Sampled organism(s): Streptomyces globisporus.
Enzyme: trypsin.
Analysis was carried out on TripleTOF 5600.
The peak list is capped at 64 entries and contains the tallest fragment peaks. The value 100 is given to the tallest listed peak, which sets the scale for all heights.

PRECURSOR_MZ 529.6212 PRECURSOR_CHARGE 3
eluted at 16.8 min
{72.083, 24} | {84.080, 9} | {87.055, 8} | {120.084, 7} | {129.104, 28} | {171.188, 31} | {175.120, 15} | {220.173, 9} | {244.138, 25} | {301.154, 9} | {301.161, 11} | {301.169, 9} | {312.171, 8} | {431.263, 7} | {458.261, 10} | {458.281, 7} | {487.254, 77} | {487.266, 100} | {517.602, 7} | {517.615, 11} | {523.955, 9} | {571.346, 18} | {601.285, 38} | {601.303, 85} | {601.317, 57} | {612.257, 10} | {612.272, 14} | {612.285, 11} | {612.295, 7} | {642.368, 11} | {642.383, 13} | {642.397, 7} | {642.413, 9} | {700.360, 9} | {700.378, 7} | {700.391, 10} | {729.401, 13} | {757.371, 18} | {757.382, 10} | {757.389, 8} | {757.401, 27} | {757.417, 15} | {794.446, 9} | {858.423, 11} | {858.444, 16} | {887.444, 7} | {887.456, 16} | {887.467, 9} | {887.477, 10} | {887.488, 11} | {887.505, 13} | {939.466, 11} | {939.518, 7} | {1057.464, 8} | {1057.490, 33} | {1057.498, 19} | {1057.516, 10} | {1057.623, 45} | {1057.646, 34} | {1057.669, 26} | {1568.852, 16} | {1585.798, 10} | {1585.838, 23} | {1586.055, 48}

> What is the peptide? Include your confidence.
SKEILASTGVNPNTR
How sure: confident, 99%
Lower-ranked matches: -

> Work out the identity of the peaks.
  72.083 immonium V
  84.080 immonium K-NH3
  87.055 immonium N
  175.120 y1
  244.138 y4^2
  301.154 y5^2
  458.261 b4
  487.266 y4
  523.955 prec-NH3^3
  571.346 b5
  601.303 y5
  642.383 b6
  700.378 y6
  729.401 b7
  757.401 y7
  858.444 y8
  887.488 b9

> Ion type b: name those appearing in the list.
b4, b5, b6, b7 and b9.

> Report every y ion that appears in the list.
y1, y4, y5, y6, y7 and y8.